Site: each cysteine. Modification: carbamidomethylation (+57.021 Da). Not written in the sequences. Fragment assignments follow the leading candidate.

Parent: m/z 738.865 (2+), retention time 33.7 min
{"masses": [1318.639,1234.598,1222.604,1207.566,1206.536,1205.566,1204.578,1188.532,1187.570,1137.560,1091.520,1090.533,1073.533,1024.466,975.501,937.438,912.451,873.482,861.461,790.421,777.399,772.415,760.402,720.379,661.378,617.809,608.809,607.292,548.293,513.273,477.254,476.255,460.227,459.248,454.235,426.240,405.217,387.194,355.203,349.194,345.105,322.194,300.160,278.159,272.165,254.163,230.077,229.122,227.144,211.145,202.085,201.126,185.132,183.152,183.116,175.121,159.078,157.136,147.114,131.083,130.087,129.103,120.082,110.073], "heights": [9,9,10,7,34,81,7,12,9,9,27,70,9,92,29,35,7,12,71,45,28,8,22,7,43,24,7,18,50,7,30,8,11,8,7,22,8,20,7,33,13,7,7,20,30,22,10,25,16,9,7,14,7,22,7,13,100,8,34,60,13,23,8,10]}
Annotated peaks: y1 = 175.12, y3 = 405.22, y4 = 476.26, y5 = 607.29, y6 = 720.38, y7 = 777.40, y8 = 937.44, y9 = 1024.47, y10 = 1137.56, y11 = 1234.60, y11^2+ = 617.81, y3-H2O = 387.19, y11-H2O^2+ = 608.81
Candidates:
#1 ANGPISCGIMATER [very strong]
Mods: only the fixed ones
Calculated mass: 1475.6861 Da
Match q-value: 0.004
Protein's organism: Homo sapiens
Termini: one end was not made by the enzyme
Order not shown by the fragments: A1-G3, T12-E13

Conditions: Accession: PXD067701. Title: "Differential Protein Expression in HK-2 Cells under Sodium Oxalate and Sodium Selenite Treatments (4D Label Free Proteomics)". This one is from Homo sapiens. Recorded for this sample: strain: HK-2; material: cells. Protein cleavage by trypsin. Run on Q Exactive, fragmented with HCD.